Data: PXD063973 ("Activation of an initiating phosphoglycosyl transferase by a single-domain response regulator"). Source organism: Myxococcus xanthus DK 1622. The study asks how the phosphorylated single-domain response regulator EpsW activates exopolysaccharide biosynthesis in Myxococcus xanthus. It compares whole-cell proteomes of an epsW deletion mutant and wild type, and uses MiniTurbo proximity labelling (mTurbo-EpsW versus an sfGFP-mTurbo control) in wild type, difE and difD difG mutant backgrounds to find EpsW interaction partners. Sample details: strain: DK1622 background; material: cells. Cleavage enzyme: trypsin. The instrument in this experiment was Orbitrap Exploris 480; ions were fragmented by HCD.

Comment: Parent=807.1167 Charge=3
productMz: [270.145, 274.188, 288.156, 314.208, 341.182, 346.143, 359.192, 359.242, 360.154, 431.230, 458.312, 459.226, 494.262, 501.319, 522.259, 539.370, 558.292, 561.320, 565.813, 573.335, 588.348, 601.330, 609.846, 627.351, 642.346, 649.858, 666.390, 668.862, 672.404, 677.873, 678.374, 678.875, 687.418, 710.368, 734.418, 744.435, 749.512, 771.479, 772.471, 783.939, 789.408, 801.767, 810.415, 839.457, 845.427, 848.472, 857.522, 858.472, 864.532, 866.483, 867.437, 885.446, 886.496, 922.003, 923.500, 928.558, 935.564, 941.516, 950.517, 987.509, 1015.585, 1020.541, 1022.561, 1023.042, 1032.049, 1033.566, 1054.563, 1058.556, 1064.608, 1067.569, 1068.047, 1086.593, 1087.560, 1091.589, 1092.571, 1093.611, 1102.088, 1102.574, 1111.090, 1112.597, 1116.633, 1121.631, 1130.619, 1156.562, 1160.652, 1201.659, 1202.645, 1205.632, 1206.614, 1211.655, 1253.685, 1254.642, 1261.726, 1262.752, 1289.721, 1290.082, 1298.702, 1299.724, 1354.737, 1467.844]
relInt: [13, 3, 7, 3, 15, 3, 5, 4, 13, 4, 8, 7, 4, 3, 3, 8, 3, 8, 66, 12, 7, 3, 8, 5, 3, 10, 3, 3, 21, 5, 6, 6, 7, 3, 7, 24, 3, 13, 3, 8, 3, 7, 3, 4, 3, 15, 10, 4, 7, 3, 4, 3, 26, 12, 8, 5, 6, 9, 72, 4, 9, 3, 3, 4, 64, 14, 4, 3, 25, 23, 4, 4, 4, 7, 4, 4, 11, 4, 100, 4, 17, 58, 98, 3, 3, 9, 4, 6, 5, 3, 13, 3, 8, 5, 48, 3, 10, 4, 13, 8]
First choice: VVLARPLDAEGPAPFDVVDVLAR - firm, 99%
Calculated monoisotopic mass: 2418.3271 Da
Matched intensity: 54%
Source protein: isochorismate synthase (MXAN_3527, Q1D6K2)
Order not shown by the fragments: A4-R5, P6-L7, L21-R23
Interpreted peaks: y3 at 359.242, y4 at 458.312, y5 at 573.335, y6 at 672.404, y7 at 771.479, y8 at 886.496, y9 at 1033.566, y10 at 1130.619, y10 2+ at 565.813, y11 at 1201.659, y11 2+ at 601.330, y12 at 1298.702, y12 2+ at 649.858, y13 2+ at 678.374, y20 2+ at 1054.563, y21 2+ at 1111.090, y22 2+ at 1160.652, b5 at 539.370, b7 at 749.512, b8 at 864.532, b9 at 935.564, b10 at 1064.608, b11 at 1121.631, b11 2+ at 561.320, b12 2+ at 609.846, b13 at 1289.721, y10-H2O at 1112.597, y21-H2O 2+ at 1102.088, y21-NH3 2+ at 1102.574, a13 at 1261.726, int(PFD) at 360.154, int(PFDV) at 459.226, int(PFDVV) at 558.292, y13 2+ M+1 at 678.875
Further peaks fit a co-eluting peptide: SLSAYGFEVLTHTSALGVSNLVR (3+, m/z 807.76): y2 at 274.188, b3 at 288.156, b4 at 359.192, b5 at 522.259, y5 at 588.348, y6 at 687.418, y7 at 744.435, y8 at 857.522, y9 at 928.558, y10 at 1015.585, y11 at 1116.633, y13 at 1354.737